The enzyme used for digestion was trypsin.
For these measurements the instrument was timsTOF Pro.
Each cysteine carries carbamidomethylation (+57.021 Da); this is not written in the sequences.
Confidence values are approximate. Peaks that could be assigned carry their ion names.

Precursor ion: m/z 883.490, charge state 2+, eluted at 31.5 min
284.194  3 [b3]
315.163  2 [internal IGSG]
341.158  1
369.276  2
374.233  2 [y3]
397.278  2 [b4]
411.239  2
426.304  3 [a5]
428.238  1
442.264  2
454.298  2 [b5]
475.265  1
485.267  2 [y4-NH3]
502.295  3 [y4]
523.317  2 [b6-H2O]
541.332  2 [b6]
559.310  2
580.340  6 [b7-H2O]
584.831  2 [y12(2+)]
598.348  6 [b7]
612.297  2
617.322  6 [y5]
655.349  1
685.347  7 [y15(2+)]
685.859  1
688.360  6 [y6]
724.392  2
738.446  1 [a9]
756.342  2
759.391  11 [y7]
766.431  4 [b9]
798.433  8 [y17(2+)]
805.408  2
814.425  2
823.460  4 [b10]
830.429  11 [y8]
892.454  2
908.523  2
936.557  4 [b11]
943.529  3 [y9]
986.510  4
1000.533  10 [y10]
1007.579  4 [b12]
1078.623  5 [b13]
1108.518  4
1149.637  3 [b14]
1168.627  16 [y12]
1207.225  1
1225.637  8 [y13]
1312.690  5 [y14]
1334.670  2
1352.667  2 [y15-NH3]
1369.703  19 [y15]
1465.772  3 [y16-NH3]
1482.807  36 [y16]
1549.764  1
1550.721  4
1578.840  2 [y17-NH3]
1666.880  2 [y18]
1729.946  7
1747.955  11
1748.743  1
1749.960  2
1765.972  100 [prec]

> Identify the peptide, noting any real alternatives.
VAIIGSGPAGLAAADQLNK (confidence 99%)

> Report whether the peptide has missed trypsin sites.
None present.